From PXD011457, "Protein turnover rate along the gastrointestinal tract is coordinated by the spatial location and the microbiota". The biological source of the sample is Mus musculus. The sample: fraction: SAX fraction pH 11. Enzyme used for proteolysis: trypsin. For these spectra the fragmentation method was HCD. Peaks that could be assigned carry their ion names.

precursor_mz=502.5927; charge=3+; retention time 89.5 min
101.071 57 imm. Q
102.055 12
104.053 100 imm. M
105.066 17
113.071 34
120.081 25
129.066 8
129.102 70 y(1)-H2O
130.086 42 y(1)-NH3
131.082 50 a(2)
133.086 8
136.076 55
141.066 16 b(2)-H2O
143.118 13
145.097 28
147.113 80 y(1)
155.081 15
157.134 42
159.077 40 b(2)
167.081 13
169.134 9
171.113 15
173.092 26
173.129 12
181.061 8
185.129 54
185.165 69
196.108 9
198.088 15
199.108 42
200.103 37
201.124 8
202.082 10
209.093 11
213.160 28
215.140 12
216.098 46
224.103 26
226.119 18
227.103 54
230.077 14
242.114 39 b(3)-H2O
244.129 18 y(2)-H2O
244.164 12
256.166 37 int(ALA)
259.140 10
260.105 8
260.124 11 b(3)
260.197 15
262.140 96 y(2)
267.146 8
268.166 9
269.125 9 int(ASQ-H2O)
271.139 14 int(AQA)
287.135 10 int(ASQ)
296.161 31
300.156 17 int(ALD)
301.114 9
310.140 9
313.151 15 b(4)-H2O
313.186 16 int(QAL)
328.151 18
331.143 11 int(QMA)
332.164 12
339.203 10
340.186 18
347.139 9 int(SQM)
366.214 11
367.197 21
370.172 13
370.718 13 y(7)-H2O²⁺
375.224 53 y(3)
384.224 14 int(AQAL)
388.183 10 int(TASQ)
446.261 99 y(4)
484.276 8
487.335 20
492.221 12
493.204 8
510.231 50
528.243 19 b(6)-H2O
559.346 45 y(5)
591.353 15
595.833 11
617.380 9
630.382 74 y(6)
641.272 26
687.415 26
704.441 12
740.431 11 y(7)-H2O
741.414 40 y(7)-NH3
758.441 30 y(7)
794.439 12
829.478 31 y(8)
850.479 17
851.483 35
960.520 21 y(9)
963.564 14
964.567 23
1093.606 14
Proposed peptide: GTTASQMAQALALDK (99%)
Mods: none; Chemical formula: C62H108N18O23S; Calculated mass: 1504.7555 Da; Error: +0.5 ppm; Share of listed intensity explained: 48%; Bond coverage: 11 of 14; Neutral mass: 1504.756 Da; Residues the ladder does not order: G1-T2, A4-Q6
Likely also present: VLTPELYAELRAK (3+, m/z 501.62): 213.160 is b(2) | 487.335 is y(4) | 687.415 is y(6) | 850.479 is y(7) | 963.564 is y(8)